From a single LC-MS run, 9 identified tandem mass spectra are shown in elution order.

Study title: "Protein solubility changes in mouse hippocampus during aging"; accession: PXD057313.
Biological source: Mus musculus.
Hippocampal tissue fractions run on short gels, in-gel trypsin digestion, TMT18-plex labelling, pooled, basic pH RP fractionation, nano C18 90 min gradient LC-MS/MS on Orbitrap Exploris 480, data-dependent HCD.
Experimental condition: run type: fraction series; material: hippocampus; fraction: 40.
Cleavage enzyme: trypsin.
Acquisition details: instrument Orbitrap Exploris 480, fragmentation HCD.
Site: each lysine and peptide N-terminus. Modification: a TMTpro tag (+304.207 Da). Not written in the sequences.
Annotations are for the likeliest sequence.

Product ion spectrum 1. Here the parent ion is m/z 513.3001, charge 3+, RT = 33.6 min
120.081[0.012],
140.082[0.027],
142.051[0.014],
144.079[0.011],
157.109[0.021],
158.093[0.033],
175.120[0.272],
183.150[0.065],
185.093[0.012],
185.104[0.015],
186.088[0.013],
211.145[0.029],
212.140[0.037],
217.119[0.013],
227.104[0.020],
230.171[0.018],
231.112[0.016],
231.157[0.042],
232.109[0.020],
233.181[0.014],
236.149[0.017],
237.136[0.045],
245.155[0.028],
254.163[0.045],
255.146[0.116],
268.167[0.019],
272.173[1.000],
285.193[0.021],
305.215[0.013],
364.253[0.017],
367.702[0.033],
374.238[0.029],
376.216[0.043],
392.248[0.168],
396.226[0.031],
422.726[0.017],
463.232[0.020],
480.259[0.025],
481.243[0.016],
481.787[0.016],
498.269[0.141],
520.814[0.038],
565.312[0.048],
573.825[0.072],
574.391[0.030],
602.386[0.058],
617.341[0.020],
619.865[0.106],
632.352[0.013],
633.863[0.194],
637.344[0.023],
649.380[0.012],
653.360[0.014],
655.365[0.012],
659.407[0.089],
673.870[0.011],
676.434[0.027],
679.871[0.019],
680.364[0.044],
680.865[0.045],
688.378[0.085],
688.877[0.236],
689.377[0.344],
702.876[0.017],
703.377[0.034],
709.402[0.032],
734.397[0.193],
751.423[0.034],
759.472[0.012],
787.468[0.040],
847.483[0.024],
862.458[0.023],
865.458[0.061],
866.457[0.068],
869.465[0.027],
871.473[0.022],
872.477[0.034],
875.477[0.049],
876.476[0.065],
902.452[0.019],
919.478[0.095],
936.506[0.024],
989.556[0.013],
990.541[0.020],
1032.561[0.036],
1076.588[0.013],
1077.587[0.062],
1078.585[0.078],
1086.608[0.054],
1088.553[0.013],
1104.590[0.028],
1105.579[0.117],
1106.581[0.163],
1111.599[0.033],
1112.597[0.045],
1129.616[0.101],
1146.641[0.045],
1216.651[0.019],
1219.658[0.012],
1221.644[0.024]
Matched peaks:
y1 +R	175.120
y2 +P	272.173
y4 +PE	498.269
y6 +PR	751.423
y6++	376.216
y8 +GQ	936.506
y10 +PL	1146.641
y10++	573.825
b1 +S	392.248
b3 +PL	602.386
b4 +G	659.407
b5 +Q	787.468
b7++ +PR	520.814
b9++ +PE	633.863
y1-H2O	157.109
y1-NH3	158.093
y2-H2O	254.163
y2-NH3	255.146
y4-H2O	480.259
y4-NH3	481.243
y5-NH3	637.344
y6-NH3	734.397
y6-NH3++	367.702
y7-NH3	862.458
y8-NH3	919.478
y9-NH3	1032.561
y10-NH3	1129.616
y10-NH3++	565.312
b10-NH3++	673.870
a1	364.253
a3	574.391
a5	759.472
internal PL-CO	183.150
internal GQ	186.088
internal PL	211.145
internal PE	227.104
internal PLG	268.167
internal PLGQ	396.226
internal PLGQPR	649.380
whole tag	305.215
Potential peptides:
* SPLGQPRPEPR | 0.99
Chemical formula: C61[13C]7H113N19[15N]2O19 | Protein match: Dendrin (Ddn, Q80TS7)

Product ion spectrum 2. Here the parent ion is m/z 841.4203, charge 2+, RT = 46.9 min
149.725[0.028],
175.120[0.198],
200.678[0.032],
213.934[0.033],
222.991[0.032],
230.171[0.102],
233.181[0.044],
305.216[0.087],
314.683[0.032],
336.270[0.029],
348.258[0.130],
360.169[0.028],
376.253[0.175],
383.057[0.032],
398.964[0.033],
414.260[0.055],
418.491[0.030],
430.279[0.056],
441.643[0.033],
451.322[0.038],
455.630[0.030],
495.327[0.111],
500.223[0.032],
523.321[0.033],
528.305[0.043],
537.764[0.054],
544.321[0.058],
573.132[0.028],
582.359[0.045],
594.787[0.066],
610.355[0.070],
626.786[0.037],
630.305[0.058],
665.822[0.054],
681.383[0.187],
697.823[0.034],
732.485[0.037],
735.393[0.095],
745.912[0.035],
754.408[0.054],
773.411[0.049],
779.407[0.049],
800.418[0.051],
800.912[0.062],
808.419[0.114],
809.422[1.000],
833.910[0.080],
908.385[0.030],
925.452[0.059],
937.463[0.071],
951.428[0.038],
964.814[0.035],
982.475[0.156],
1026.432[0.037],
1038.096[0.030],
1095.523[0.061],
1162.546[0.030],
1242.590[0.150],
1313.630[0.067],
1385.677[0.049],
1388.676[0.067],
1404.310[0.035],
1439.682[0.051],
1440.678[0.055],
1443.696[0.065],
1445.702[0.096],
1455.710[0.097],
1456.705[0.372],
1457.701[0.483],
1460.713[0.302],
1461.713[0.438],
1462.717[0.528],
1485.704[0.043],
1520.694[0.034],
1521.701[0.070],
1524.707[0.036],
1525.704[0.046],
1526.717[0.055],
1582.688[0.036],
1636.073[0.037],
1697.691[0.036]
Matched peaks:
y1 +R	175.120
y4 +AAL	430.279
y5 +N	544.321
y6 +H	681.383
y8 +DE	925.452
b1 +A	376.253
b2 +F	523.321
b3 +S	610.355
b8++	626.786
b10++ +AA	697.823
y10-CH4SO	1095.523
y11-CH4SO	1242.590
b5-CH4SO	808.419
b6-CH4SO	937.463
a1	348.258
a2	495.327
a3	582.359
precursor-CH4SO++	809.422
whole tag	305.216
Potential peptides:
* AFSM[+15.9949]DEHNAALR | 0.99
Chemical formula: C65[13C]7H113N19[15N]2O23S | Protein match: G-protein coupled receptor family C group 5 member B (Gprc5b, Q923Z0)

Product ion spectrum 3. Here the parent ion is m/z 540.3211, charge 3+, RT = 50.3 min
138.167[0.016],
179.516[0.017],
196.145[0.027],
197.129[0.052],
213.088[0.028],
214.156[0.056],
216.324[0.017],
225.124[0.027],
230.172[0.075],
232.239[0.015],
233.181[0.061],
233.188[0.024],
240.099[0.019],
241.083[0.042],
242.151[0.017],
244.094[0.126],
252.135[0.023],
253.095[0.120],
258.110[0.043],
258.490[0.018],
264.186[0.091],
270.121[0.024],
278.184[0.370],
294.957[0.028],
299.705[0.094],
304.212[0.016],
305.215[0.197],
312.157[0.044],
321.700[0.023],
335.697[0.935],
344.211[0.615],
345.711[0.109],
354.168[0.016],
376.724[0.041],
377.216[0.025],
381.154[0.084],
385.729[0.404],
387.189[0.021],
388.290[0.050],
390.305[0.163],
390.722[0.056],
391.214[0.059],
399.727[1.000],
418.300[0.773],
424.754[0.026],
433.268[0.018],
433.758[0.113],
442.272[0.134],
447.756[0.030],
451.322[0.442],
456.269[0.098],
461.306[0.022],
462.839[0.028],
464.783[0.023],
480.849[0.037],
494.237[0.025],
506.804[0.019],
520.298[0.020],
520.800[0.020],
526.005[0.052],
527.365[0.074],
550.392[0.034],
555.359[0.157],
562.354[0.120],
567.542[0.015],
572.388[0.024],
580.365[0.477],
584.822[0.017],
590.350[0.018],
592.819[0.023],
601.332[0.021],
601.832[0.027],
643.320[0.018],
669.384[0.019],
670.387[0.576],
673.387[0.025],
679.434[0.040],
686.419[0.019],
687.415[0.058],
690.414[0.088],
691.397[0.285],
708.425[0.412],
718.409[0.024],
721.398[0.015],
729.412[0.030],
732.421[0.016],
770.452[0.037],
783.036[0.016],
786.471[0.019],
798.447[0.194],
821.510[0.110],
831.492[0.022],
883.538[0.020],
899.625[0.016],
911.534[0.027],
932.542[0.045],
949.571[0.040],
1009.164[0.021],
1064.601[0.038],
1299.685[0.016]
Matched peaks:
y1 +K	451.322
y2 +E	580.365
y3 +Q	708.425
y4 +I	821.510
y5 +Q	949.571
y6 +D	1064.601
y7++ +H	601.332
b1 +I	418.300
b2 +H	555.359
b2++	278.184
b3 +D	670.387
b3++	335.697
b4 +Q	798.447
b4++	399.727
b5 +I	911.534
b5++	456.269
b6++ +Q	520.298
b7++ +E	584.822
y2-H2O	562.354
y3-H2O	690.414
y3-NH3	691.397
y3-H2O++	345.711
y5-NH3	932.542
y7-NH3++	592.819
b4-H2O++	390.722
b4-NH3++	391.214
b5-NH3++	447.756
a1	390.305
a2	527.365
a4	770.452
a5	883.538
internal QI-CO	214.156
internal QE-H2O	240.099
internal QI	242.151
internal DQ	244.094
internal HD	253.095
internal QE	258.110
internal HDQ	381.154
internal HDQI	494.237
whole tag	305.215
b6++ isotope	520.800
y7++ isotope	601.832
Potential peptides:
* IHDQIQEK | 0.99
Chemical formula: C59[13C]14H121N15[15N]4O21 | Protein match: Nesprin-1 (Syne1, Q6ZWR6)

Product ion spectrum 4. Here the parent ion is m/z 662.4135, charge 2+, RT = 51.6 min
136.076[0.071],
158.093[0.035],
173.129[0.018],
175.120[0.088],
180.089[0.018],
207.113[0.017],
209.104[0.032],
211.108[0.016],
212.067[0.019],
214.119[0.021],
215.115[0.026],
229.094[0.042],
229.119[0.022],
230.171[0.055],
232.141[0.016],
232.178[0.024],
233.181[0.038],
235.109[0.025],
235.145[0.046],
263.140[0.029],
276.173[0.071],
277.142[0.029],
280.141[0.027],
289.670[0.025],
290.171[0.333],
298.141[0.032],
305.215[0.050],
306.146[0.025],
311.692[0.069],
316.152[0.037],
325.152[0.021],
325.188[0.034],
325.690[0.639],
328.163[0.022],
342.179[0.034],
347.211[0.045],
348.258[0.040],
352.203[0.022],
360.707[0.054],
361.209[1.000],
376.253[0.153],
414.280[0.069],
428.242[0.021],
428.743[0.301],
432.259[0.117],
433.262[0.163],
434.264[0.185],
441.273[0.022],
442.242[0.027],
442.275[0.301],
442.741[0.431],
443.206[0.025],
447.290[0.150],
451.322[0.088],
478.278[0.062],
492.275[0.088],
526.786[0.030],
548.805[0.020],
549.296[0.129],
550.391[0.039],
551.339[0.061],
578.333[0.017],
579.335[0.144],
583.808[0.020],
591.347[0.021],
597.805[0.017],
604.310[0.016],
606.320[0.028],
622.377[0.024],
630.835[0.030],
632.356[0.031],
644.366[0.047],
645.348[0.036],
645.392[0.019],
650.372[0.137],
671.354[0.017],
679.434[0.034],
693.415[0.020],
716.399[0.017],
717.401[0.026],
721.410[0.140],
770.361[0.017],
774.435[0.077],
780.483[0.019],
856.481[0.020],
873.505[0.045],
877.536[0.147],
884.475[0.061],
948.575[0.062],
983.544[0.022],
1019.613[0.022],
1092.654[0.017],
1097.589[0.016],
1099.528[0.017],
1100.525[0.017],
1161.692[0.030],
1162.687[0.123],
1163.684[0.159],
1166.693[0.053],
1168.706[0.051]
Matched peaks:
y1 +K	451.322
y2 +V	550.391
y3 +E	679.434
y4 +T	780.483
y5 +P	877.536
y6 +A	948.575
b1 +A	376.253
b2 +A	447.290
b4 +PT	645.392
b5 +E	774.435
b6 +V	873.505
a1	348.258
whole tag	305.215
Potential peptides:
* AAPTEVK | 0.90
Chemical formula: C47[13C]14H104N10[15N]4O17 | Protein match: Neurofascin (Nfasc, A0A087WPX3)

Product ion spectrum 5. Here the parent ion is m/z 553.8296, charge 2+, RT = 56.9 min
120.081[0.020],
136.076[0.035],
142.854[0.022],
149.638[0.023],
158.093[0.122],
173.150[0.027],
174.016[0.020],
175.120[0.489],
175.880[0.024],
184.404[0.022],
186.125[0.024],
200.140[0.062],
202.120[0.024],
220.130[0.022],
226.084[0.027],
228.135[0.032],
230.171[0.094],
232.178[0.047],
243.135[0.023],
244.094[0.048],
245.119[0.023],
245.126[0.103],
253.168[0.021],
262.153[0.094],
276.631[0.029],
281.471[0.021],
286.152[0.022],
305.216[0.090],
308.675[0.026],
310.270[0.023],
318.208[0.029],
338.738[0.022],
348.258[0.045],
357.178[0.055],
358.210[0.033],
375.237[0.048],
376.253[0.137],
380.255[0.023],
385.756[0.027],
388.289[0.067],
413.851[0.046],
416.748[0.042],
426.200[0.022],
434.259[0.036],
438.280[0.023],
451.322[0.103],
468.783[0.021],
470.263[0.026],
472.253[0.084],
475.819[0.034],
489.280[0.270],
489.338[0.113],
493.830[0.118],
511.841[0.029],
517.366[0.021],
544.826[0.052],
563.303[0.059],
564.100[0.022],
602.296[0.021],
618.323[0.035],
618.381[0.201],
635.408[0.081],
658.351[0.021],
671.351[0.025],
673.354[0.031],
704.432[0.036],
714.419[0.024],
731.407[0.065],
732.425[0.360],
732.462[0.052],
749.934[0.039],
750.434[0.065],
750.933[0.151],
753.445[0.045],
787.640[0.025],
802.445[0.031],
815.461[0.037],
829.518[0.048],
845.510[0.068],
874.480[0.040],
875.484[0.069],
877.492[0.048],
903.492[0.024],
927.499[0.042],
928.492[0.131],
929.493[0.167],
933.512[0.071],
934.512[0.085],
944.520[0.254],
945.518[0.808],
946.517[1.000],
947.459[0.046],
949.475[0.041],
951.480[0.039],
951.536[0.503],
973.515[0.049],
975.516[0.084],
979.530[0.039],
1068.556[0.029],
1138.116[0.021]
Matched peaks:
y1 +R	175.120
y2 +S	262.153
y3 +L	375.237
y4 +N	489.280
y5 +E	618.323
y6 +L	731.407
b1 +A	376.253
b2 +L	489.338
b3 +E	618.381
b4 +N	732.425
b5 +L	845.510
y1-NH3	158.093
y2-NH3	245.126
y3-NH3	358.210
y4-NH3	472.253
b4-H2O	714.419
a1	348.258
a4	704.432
precursor-H2O++	544.826
internal LEN	357.178
internal LENL	470.263
whole tag	305.216
Potential peptides:
* ALENLSR | 0.99
Chemical formula: C41[13C]7H84N12[15N]2O15

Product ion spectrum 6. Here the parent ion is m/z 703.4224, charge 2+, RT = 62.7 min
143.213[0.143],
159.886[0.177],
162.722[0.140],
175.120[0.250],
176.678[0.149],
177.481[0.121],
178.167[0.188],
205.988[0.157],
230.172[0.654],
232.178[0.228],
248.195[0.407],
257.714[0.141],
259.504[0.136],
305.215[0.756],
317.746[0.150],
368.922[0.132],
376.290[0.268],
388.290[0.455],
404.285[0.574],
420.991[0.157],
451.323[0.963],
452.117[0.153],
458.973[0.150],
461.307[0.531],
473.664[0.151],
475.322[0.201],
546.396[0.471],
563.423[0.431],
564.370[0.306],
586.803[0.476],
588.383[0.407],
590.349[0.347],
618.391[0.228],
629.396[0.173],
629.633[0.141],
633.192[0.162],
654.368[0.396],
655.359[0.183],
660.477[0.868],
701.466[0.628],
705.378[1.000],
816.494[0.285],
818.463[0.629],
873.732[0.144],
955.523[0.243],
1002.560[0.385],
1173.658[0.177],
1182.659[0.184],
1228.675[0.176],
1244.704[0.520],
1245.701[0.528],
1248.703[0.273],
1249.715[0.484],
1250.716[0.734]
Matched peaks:
y1 +K	451.323
y2 +H	588.383
y3 +L	701.466
y4 +D	816.494
y6 +AD	1002.560
b1 +V	404.285
b2 +A	475.322
b3 +D	590.349
b4 +D	705.378
b5 +L	818.463
b6 +H	955.523
a1	376.290
whole tag	305.215
Potential peptides:
* VADDLHK | 0.99
Chemical formula: C50[13C]14H106N12[15N]4O18

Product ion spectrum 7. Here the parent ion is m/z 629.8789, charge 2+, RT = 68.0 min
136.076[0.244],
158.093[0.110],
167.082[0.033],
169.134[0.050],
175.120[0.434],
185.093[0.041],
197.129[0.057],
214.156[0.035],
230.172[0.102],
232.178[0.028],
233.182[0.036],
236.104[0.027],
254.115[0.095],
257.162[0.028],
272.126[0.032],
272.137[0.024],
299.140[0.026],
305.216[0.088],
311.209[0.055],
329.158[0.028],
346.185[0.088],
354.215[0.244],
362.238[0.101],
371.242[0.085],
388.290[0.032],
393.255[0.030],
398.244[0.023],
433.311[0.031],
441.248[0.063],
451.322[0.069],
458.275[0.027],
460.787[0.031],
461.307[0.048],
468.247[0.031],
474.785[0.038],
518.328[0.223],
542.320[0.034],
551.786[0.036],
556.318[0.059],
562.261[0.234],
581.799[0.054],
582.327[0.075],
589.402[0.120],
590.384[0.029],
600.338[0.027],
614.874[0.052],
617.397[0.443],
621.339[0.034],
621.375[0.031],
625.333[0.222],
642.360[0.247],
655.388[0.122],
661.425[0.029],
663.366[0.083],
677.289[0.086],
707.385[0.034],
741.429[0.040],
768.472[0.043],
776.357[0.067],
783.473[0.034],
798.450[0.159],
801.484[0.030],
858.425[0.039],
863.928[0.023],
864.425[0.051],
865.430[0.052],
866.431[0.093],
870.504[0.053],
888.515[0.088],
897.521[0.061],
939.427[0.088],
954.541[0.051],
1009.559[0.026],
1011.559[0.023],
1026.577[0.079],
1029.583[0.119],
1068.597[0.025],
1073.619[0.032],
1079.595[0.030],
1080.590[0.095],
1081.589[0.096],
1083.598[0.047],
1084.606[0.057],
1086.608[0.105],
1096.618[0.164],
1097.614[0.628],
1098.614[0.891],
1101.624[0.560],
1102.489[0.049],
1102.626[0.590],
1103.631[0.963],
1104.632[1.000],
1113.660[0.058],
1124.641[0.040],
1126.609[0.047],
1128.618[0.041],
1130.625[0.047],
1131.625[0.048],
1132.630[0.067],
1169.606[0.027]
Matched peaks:
y1 +R	175.120
y3 +PV	371.242
y4 +S	458.275
y6 +PS	642.360
y7 +V	741.429
y8 +G	798.450
y9 +V	897.521
b1 +G	362.238
b2 +V	461.307
b3 +G	518.328
b4 +V	617.397
b6 +PS	801.484
b7 +S	888.515
y1-NH3	158.093
y2-NH3	257.162
y3-NH3	354.215
y4-NH3	441.248
y6-NH3	625.333
b6-H2O	783.473
b7-H2O	870.504
a2	433.311
a4	589.402
internal PSS-H2O	254.115
internal PSS	272.126
internal PSSPV	468.247
whole tag	305.216
Potential peptides:
* GVGVPSSPVR | 0.99
Chemical formula: C49[13C]7H96N14[15N]2O16 | Protein match: Tau-tubulin kinase 1 (Ttbk1, Q6PCN3)
Probable second peptide in the scan: RGPGLYYVDSEGNR, charge 3, m/z 629.66; its peaks: y3 346.185, y5 562.261, y6 677.289, y7 776.357, y8 939.427, y9 1102.489

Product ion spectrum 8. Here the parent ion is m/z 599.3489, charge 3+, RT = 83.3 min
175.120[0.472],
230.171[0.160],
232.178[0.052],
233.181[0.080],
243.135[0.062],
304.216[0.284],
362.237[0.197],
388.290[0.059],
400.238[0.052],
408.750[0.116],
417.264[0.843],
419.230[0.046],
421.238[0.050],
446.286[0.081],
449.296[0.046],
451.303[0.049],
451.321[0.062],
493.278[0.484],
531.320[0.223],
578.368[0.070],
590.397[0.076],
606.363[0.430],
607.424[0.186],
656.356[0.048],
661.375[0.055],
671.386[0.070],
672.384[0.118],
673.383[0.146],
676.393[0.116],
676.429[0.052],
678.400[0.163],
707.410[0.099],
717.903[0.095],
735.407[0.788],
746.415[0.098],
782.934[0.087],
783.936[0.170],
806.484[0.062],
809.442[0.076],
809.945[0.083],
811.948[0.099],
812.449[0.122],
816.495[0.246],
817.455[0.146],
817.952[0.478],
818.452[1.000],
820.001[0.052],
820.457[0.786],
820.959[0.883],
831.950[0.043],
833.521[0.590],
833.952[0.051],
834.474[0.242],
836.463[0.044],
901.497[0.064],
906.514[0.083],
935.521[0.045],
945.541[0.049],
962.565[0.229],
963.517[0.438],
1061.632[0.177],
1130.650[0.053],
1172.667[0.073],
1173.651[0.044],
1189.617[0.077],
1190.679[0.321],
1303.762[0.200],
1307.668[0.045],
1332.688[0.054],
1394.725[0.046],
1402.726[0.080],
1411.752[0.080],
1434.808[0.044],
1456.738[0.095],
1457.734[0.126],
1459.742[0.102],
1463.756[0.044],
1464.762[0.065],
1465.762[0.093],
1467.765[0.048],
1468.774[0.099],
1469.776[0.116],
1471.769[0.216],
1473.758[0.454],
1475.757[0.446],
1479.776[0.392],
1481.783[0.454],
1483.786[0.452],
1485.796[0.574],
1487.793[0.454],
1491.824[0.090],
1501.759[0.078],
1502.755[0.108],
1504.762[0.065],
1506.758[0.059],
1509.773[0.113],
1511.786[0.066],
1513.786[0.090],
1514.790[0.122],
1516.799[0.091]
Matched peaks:
y1 +R	175.120
y2 +K	607.424
y2++	304.216
y4 +PE	833.521
y4++	417.264
y5 +E	962.565
y6 +V	1061.632
y6++	531.320
y7 +E	1190.679
y8 +I	1303.762
y9 +M	1434.808
y9++	717.903
b1 +G	362.237
b2 +M	493.278
b3 +I	606.363
b4 +E	735.407
b5 +V	834.474
b6 +E	963.517
b8 +PE	1189.617
y2-NH3	590.397
y4-NH3	816.495
y4-NH3++	408.750
y5-NH3	945.541
y7-H2O	1172.667
y7-NH3	1173.651
a3	578.368
a4	707.410
a5	806.484
a6	935.521
Potential peptides:
* GMIEVEPEKR | 0.99
Chemical formula: C66[13C]14H136N16[15N]4O23S | Protein match: Serine/threonine-protein kinase BRSK1 (Brsk1, Q5RJI5)

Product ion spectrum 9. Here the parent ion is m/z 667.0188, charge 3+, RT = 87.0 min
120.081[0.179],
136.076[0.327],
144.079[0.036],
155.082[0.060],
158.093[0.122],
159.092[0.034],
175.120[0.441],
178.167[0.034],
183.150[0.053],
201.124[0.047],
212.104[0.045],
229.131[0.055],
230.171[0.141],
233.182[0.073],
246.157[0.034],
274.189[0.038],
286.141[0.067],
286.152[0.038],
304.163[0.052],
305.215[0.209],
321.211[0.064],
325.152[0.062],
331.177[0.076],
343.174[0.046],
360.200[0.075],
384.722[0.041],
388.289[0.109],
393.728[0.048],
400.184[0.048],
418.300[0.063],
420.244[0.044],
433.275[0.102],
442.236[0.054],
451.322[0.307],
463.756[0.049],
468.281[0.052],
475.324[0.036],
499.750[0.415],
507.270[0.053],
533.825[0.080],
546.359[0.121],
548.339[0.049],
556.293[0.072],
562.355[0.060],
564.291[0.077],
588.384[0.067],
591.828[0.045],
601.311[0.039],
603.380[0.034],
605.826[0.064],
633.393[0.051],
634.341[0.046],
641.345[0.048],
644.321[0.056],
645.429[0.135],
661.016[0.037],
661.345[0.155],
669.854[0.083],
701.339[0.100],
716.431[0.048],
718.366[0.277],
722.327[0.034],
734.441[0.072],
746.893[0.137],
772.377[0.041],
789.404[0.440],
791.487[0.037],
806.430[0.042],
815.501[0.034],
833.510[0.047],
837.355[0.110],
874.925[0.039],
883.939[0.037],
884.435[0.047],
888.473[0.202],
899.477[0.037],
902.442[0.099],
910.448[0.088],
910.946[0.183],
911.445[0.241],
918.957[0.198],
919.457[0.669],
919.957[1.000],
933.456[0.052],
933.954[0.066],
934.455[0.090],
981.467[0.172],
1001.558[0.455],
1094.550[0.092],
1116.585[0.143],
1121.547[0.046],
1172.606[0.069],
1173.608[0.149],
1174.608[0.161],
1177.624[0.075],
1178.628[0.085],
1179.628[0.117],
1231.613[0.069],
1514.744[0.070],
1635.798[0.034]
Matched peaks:
y1 +R	175.120
y2 +A	246.157
y4 +GG	360.200
y5 +F	507.270
y6 +G	564.291
y7 +P	661.345
y7++	331.177
y8 +G	718.366
y9 +A	789.404
y10 +V	888.473
y11 +L	1001.558
y12 +D	1116.585
y13 +D	1231.613
b1 +Y	468.281
b4++ +GSR	384.722
b5++ +D	442.236
b6++ +D	499.750
b7++ +L	556.293
b8++ +V	605.826
b9++ +A	641.345
b10++ +G	669.854
b12++ +PG	746.893
y1-NH3	158.093
y2-NH3	229.131
y3-NH3	286.152
y4-NH3	343.174
y7-NH3	644.321
y8-NH3	701.339
y9-NH3	772.377
y16-NH3	1514.744
b6-NH3	981.467
b7-NH3	1094.550
precursor-H2O+++	661.016
internal GP	155.082
internal GPG	212.104
imm F	120.081
imm Y	136.076
whole tag	305.215
Potential peptides:
* YGSRDDLVAGPGFGGAR | 0.99
Chemical formula: C81[13C]7H136N24[15N]2O27 | Protein match: Palmitoyltransferase ZDHHC8 (Zdhhc8, Q5Y5T5)